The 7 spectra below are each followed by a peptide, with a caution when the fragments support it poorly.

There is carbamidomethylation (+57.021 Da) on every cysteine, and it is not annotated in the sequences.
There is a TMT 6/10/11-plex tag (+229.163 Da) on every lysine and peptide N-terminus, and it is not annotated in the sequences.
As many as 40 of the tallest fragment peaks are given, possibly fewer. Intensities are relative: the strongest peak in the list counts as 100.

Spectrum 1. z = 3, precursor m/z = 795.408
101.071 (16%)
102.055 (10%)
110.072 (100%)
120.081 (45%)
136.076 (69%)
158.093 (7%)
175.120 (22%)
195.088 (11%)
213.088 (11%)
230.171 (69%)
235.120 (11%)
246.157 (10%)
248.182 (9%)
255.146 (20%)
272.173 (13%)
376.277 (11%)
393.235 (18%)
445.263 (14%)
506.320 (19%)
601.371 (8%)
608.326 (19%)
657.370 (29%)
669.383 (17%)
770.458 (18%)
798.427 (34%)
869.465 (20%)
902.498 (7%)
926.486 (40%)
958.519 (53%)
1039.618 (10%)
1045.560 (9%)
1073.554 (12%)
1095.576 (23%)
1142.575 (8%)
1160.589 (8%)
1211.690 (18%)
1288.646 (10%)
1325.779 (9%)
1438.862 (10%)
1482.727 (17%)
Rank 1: no reliable match
Neutral mass: 2383.202 Da

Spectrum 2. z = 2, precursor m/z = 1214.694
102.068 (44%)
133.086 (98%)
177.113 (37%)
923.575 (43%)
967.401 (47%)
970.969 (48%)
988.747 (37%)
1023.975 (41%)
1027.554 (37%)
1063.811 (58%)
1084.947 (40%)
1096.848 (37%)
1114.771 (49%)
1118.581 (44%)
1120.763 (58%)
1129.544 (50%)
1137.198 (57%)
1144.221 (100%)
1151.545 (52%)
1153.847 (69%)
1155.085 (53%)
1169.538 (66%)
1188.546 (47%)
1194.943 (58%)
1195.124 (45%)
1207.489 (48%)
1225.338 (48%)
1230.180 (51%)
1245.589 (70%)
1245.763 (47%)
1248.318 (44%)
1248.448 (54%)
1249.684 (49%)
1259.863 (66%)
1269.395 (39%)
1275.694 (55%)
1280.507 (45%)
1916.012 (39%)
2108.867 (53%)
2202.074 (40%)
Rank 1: unassigned
Neutral mass: 2427.373 Da

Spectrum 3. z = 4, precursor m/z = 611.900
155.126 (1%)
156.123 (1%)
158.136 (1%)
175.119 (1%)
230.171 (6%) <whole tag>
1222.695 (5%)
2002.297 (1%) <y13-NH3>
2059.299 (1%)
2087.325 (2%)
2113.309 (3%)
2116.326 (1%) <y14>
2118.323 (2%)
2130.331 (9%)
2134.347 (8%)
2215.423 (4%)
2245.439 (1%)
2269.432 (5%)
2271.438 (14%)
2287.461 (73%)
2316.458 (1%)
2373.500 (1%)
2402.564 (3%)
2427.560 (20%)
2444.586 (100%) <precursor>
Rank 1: VPVPAPKKVEAPPAK [tentative]
Neutral mass: 2443.571 Da

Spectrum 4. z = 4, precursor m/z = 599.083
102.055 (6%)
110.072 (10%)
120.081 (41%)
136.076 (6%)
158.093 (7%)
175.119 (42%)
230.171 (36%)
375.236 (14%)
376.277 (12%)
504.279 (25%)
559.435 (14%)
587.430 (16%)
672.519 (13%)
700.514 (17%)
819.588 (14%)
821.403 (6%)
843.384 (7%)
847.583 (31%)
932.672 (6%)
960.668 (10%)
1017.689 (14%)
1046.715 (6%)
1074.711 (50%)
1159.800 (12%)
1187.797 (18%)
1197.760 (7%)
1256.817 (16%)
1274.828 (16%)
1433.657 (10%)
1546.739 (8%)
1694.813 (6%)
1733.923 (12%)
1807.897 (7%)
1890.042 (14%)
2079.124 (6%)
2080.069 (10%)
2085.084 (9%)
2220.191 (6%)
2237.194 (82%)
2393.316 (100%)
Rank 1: unidentified
Neutral mass: 2392.303 Da

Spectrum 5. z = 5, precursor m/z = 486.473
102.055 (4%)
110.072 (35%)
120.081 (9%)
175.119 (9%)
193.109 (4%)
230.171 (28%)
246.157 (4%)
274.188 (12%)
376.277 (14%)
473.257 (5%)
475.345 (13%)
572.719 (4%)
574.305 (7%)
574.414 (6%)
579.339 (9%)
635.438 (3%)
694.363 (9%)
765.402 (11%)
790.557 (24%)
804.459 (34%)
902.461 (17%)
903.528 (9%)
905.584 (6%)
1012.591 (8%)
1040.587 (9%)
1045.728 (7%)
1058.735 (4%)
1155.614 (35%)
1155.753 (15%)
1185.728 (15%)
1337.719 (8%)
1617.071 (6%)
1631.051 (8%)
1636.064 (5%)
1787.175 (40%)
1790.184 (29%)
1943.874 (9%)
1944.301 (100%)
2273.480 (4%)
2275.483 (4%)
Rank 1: unknown
Neutral mass: 2427.329 Da

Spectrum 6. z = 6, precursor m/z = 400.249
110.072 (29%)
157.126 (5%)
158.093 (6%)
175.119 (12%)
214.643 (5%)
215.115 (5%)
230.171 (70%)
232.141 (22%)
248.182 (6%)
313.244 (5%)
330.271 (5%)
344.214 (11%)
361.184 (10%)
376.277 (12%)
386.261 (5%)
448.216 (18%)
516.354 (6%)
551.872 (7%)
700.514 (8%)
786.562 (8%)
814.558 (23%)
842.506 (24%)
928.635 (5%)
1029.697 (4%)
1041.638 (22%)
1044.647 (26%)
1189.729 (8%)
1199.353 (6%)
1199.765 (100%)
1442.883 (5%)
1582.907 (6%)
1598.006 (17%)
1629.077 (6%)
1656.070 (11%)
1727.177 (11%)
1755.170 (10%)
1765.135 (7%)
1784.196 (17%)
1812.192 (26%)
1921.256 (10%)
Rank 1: unassigned
Neutral mass: 2395.450 Da

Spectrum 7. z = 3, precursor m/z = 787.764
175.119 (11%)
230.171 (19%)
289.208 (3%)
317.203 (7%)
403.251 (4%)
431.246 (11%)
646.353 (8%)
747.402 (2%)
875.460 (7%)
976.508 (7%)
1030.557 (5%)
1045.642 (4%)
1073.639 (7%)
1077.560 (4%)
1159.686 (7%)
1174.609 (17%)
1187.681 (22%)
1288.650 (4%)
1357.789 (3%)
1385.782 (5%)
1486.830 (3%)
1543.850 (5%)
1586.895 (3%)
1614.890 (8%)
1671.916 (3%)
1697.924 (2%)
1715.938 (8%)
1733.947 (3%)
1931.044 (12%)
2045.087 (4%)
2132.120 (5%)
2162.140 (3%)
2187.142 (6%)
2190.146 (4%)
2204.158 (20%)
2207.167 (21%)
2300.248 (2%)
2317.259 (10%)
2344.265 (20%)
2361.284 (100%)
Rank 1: no peptide assigned
Neutral mass: 2360.270 Da

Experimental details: This one is from Homo sapiens. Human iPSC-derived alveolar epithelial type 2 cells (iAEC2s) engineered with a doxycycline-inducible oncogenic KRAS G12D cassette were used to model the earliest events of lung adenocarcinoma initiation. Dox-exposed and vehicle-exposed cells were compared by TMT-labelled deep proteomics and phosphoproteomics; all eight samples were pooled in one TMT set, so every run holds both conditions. enzyme=trypsin. Instrument for these spectra: Q Exactive HF-X. Processing: isotope clusters collapsed and converted to charge 1; other peaks left as measured.